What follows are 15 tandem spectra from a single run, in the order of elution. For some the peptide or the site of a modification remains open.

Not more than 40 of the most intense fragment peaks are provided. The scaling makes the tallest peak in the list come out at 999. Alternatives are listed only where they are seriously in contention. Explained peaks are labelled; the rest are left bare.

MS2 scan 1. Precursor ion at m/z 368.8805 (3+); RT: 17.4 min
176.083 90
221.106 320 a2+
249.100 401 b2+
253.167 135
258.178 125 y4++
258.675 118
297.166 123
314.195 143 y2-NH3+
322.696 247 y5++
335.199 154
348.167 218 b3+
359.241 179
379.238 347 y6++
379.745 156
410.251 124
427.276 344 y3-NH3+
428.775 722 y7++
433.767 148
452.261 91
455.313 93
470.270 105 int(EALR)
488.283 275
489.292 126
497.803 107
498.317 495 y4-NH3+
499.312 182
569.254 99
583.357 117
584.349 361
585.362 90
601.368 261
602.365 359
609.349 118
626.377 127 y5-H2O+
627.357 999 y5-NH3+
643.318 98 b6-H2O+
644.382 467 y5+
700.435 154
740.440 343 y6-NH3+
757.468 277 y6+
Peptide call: [-18.0106]-EHVIEALRR
Posterior probability: 0.70
Close rivals: another sequence or form (0.30)

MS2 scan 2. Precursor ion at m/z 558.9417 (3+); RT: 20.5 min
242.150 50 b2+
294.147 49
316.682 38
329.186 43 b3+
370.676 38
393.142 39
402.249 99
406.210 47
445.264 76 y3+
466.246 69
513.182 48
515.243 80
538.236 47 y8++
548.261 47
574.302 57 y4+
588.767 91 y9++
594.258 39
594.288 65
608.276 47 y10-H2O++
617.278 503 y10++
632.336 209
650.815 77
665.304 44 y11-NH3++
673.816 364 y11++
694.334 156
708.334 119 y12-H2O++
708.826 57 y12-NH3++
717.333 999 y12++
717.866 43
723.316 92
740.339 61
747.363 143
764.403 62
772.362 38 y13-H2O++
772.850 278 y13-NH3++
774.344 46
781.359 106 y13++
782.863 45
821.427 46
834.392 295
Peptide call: LQSIGTENT[+27.9949]EENRR
Posterior probability: 0.65
Close rivals: LQSIGT[+27.9949]ENTEENRR (0.20); another sequence or form (0.15)

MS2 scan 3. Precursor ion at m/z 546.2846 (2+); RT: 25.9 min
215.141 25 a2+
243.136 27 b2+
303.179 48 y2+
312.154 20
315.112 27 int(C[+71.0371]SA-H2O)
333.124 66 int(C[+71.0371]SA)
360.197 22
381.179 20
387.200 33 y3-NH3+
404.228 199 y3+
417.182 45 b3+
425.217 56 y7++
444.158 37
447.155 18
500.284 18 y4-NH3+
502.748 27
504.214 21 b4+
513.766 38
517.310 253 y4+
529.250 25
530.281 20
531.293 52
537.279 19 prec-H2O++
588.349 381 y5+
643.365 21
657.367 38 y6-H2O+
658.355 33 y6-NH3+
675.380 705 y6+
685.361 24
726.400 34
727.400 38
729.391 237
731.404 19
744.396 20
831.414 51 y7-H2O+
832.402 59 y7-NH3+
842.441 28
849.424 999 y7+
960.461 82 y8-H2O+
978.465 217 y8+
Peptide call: LEC[+71.0371]SALTQR
Posterior probability: 0.99

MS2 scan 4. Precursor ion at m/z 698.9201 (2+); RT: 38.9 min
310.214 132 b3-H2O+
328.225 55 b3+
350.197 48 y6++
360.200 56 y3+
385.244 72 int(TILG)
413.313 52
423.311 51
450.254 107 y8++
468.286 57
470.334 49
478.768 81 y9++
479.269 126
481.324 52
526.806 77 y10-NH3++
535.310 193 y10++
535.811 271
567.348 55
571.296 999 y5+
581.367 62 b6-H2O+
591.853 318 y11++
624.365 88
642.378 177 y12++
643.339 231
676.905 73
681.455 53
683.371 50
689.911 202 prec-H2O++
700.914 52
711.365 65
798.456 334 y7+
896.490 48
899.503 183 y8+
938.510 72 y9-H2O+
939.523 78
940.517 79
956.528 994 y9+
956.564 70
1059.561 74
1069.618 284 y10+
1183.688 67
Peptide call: ITILGTVKPNANR
Posterior probability: 0.99

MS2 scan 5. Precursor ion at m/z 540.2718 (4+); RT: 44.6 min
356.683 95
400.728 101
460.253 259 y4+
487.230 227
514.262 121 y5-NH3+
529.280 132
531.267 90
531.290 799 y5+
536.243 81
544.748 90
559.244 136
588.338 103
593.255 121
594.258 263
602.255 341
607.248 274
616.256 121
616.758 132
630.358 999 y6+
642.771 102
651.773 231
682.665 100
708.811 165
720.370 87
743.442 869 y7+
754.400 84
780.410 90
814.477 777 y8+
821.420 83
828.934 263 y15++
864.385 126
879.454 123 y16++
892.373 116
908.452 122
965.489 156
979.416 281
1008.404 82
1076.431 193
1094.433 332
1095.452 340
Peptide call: IDDGTSDRPYSHALVAGIDR
Posterior probability: 0.90

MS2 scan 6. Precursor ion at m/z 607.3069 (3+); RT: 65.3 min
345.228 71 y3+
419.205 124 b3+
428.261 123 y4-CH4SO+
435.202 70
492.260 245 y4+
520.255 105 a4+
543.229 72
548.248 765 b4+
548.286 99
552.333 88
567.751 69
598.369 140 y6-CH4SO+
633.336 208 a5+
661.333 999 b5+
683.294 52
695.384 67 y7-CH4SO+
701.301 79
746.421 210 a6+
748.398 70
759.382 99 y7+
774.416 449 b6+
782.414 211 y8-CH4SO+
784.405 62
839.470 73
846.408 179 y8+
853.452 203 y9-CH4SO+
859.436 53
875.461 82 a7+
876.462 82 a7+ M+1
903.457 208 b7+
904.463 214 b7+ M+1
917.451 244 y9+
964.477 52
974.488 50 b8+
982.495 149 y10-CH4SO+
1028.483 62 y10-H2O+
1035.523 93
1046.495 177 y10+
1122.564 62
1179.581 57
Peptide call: RFDEILEASD[-18.0106]GIM[+15.9949]VAR
Posterior probability: 0.70
Close rivals: RFDEILEAS[-18.0106]DGIM[+15.9949]VAR (0.15); another sequence or form (0.15)

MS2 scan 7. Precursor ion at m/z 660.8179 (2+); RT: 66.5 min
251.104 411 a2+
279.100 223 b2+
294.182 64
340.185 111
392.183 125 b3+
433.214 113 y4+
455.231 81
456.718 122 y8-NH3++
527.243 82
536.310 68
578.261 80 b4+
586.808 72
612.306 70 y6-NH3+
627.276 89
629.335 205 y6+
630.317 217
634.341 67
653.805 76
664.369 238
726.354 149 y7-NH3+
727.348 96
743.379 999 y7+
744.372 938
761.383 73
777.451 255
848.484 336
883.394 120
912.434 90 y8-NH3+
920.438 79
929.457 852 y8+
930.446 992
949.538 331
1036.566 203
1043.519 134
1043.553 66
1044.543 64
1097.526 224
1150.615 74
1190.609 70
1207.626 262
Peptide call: DYIWNT[-18.0106]LNSGR
Posterior probability: 0.85
Close rivals: another sequence or form (0.15)

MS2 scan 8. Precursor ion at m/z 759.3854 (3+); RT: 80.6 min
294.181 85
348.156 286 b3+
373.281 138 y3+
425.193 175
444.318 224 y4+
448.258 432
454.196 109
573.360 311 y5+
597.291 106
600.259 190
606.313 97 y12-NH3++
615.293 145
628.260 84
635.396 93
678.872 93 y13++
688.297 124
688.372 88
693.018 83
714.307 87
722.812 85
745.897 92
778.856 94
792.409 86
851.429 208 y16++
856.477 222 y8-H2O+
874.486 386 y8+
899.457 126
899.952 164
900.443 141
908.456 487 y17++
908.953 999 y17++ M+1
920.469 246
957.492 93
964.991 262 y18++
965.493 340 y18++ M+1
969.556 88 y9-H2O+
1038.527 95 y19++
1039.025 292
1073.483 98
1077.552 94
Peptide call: EAFLNTEDKGDS[-18.0106]LDSVEALIK
Posterior probability: 0.15
Close rivals: EAFLNTEDKGD[-18.0106]SLDSVEALIK (0.10); another sequence or form (0.75)

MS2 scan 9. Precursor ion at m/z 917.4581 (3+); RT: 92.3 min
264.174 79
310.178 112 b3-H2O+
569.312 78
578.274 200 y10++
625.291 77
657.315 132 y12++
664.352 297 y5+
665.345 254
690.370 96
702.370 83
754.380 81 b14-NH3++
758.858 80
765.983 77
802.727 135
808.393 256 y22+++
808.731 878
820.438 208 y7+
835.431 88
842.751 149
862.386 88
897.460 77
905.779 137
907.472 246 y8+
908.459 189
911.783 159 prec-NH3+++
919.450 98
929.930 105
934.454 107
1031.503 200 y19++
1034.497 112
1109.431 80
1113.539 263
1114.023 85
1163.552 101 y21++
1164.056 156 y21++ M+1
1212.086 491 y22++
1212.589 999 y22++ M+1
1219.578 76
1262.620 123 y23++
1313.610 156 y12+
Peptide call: LP[+15.9949]TPTYGDLNHLVSATM[+15.9949]SGVTTC[+71.0371]LR
Posterior probability: 0.40
Close rivals: another sequence or form (0.60)

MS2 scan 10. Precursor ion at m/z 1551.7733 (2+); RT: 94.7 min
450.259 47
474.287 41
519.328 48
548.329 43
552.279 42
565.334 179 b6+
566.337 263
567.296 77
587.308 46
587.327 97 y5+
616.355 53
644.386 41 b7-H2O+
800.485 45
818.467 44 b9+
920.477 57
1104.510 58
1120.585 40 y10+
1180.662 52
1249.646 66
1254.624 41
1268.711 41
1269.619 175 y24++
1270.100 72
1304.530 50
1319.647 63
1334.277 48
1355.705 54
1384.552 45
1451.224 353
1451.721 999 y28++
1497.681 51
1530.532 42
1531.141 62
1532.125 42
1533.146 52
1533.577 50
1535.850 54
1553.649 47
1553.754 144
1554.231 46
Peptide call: TVPPAVPGVTFLSGGQSEEEASFN[+0.9840]LNAINR
Posterior probability: 0.30
Close rivals: another sequence or form (0.70)

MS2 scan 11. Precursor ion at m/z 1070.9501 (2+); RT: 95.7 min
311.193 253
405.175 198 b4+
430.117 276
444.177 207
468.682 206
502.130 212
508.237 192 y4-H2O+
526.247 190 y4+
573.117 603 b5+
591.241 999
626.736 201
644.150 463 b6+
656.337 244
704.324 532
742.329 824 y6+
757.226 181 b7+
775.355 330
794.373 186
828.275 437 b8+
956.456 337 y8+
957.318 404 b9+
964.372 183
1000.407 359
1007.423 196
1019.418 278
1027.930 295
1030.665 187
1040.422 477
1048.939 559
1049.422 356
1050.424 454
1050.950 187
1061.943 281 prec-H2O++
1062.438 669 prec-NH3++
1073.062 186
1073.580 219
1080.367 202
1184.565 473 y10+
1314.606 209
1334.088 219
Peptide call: AAFDDAIAELDTLSEESYK + an iron(III) ion in place of three protons (+52.911 Da) (site open)
Posterior probability: 0.90

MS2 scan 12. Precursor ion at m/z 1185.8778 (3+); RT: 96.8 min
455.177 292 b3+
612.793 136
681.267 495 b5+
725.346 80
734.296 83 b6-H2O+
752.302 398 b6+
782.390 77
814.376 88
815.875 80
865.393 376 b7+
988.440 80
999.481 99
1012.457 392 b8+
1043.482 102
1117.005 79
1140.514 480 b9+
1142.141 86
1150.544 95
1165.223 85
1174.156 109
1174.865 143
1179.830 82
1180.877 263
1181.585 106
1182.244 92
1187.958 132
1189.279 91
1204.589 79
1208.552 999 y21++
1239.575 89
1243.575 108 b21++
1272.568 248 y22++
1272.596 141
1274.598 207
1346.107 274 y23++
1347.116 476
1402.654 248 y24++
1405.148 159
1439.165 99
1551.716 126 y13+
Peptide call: FRC[+47.9847]PEALFQPSFLGM[+15.9949]ESC[+71.0371]GIHETTFNSIMK
Posterior probability: 0.30
Close rivals: FRC[+47.9847]PEALFQPSFLGMESC[+71.0371]GIHETTFNSIM[+15.9949]K (0.05); another sequence or form (0.65)

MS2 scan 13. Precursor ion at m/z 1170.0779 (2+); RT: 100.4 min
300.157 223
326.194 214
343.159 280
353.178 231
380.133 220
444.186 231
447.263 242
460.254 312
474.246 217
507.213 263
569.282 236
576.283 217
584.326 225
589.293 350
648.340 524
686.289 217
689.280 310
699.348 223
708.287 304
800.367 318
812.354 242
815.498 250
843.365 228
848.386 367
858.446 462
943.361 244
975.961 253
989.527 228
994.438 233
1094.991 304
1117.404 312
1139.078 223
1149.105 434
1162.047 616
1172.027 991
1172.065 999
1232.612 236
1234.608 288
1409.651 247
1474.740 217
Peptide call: unassigned

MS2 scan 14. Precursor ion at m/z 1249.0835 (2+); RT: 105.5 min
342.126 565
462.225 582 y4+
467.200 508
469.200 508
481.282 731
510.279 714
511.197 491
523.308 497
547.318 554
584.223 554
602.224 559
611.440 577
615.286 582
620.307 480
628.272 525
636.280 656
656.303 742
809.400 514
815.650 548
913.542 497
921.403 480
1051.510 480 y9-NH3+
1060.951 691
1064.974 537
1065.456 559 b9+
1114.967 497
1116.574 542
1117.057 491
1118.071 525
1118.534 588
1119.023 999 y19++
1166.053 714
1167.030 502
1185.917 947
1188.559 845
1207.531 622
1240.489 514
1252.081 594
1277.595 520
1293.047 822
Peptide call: MQPDEFFGIFDTFLQAFSEAR via the M+1 peak
Posterior probability: 0.35
Close rivals: C[+71.0371]DEC[+71.0371]VDHYLREVQAFASNKK (0.20); another sequence or form (0.45)

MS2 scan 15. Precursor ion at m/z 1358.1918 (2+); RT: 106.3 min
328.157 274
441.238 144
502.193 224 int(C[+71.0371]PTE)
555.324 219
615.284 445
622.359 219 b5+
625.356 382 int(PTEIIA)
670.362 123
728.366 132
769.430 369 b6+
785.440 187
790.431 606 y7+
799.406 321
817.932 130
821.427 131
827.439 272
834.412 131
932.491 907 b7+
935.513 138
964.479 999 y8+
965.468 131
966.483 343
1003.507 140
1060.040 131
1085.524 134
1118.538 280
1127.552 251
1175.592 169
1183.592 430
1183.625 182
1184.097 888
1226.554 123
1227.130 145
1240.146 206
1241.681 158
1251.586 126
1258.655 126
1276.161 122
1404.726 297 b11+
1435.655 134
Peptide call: YVVLFFYPLDFTFVC[+71.0371]PTEIIAF
Posterior probability: 0.90

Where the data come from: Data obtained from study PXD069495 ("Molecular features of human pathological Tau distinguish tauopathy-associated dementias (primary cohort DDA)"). Species of origin: Homo sapiens. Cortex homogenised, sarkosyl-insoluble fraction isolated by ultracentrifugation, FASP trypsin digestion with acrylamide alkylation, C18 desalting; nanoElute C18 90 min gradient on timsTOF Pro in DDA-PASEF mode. Conditions of this sample: material: cerebral cortex; clinical group: chronic traumatic encephalopathy; extract: sarkosyl-insoluble fraction. The digest was prepared with trypsin. The instrument was timsTOF Pro.